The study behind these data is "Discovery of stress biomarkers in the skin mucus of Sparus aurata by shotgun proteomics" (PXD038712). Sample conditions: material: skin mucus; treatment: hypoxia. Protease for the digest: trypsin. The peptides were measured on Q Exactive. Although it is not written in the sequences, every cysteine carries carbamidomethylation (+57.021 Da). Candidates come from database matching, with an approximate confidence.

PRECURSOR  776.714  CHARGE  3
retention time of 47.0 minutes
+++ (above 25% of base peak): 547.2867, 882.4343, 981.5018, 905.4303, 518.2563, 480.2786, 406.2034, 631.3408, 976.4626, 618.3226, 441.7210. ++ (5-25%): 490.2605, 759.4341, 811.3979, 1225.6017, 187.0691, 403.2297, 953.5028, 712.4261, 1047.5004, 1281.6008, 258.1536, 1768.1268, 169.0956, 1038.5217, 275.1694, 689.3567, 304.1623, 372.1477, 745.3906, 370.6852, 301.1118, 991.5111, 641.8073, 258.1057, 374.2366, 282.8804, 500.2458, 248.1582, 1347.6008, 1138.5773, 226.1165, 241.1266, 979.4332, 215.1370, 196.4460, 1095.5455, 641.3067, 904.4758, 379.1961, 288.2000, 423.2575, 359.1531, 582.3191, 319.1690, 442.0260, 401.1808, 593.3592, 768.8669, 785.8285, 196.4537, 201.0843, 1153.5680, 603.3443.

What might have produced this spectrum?
TRPEQQAAVGGGEAAESAAPAMTK
Confidence in the match: confident, 99%

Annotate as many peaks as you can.
547.2867 -> y5; 882.4343 -> b8; 981.5018 -> b9; 905.4303 -> y9; 406.2034 -> b7²⁺; 976.4626 -> y10; 618.3226 -> y6; 441.7210 -> b8²⁺; 811.3979 -> b7; 187.0691 -> internal-GE; 953.5028 -> a9; 1047.5004 -> y11; 1281.6008 -> b13; 258.1536 -> b2; 169.0956 -> internal-AP; 1038.5217 -> b10; 689.3567 -> y7; 370.6852 -> b6²⁺; 301.1118 -> internal-GGGE; 641.8073 -> b13²⁺ iso1; 258.1057 -> internal-EQ; 248.1582 -> y2; 1347.6008 -> y15; 241.1266 -> b2-NH3; 1095.5455 -> b11; 641.3067 -> b13²⁺; 379.1961 -> y3; 359.1531 -> internal-AAES; 401.1808 -> internal-PAMT; 201.0843 -> internal-EA